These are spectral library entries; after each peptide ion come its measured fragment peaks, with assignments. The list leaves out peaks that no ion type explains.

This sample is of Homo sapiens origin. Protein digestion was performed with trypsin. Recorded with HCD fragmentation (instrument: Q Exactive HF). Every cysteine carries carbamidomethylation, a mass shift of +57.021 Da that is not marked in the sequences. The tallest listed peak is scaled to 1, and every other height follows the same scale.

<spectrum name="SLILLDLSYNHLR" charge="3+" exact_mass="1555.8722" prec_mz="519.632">
<mz>136.076 173.129 175.119 199.180 201.123 227.175 229.118 288.202 314.208 342.202 351.688 395.204 425.263 427.295 451.745 509.261 539.305 565.801 702.366 771.391 772.381 789.401 902.480 1000.484 1017.512 1130.599</mz>
<intensity>0.02 1.00 0.10 0.43 0.49 0.24 0.11 0.06 0.11 0.20 0.02 0.07 0.08 0.02 0.09 0.08 0.12 0.10 0.19 0.02 0.03 0.46 0.21 0.06 0.40 0.22</intensity>
<annotation>"imm Y" "a2" "y1" "internal LI-CO" "b2" "internal LI" "internal LD" "y2" "b3" "internal LLD" "y5++" "y6++" "y3" "b4" "y7++" "y8++" "y4" "y9++" "y5" "y6-H2O" "y6-NH3" "y6" "y7" "y8-NH3" "y8" "y9"</annotation>
</spectrum>
Certainty: confident, 99%

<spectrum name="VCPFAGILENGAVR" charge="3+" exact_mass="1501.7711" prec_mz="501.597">
<mz>120.081 175.119 215.139 217.133 243.108 243.134 245.128 260.106 373.184 402.245 486.270 516.287 628.307 632.286 645.331 745.365 758.412</mz>
<intensity>0.56 0.80 0.11 0.37 0.14 0.16 0.18 0.20 0.48 0.48 0.12 1.00 0.18 0.37 0.95 0.19 0.53</intensity>
<annotation>"imm F" "y1" "internal LE-CO" "internal PF-CO" "internal NGA" "internal LE" "internal PF" "b2" "internal PFAG" "y4" "internal PFAGI" "y5" "y6-NH3" "b6" "y6" "b7" "y7"</annotation>
</spectrum>
Certainty: confident, 99%

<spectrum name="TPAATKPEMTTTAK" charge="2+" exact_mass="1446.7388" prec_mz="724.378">
<mz>129.102 130.087 147.113 169.097 171.113 199.108 218.150 230.150 240.134 252.135 270.145 313.188 319.198 323.172 341.182 420.245 424.220 442.231 521.297 570.326 652.337 673.853 715.376 860.416 878.429 1006.525 1107.571 1178.609 1249.643</mz>
<intensity>0.47 0.10 0.21 0.12 0.28 0.34 0.21 0.10 0.17 0.16 0.42 0.10 0.14 0.14 0.38 0.08 0.12 0.16 0.09 0.14 0.07 0.25 0.14 0.08 1.00 0.20 0.27 0.15 0.18</intensity>
<annotation>"y1-H2O" "y1-NH3" "y1" "internal PA" "a2" "b2" "y2" "internal TK" "internal PAA" "b3-H2O" "b3" "a4" "y3" "b4-H2O" "b4" "y4" "b5-H2O" "b5" "y5" "b6" "y6" "y13++" "precursor-H2O++" "y8-H2O" "y8" "y9" "y10" "y11" "y12"</annotation>
</spectrum>
Certainty: confident, 99%

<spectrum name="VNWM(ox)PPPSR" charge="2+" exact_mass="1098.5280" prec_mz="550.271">
<mz>158.092 159.092 175.119 214.118 277.154 400.197 456.255 553.310 636.343 700.341</mz>
<intensity>0.10 0.24 1.00 0.12 0.42 0.12 0.11 0.77 0.08 0.10</intensity>
<annotation>"y1-NH3" "imm W" "y1" "b2" "y5++" "b3" "y4" "y5" "y6-CH4SO" "y6"</annotation>
</spectrum>
Certainty: confident, 99%

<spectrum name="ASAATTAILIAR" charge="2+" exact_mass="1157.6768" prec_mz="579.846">
<mz>86.096 131.082 141.066 143.082 159.077 175.119 212.103 230.113 246.155 301.151 359.241 472.324 585.409 656.445 757.494 858.541 929.578 1000.607</mz>
<intensity>1.00 0.16 0.11 0.10 0.23 0.29 0.57 0.32 0.12 0.10 0.13 0.25 0.33 0.46 0.52 0.67 0.32 0.14</intensity>
<annotation>"imm L/I" "a2" "b2-H2O" "internal AA" "b2" "y1" "b3-H2O" "b3" "y2" "b4" "y3" "y4" "y5" "y6" "y7" "y8" "y9" "y10"</annotation>
</spectrum>
Certainty: confident, 99%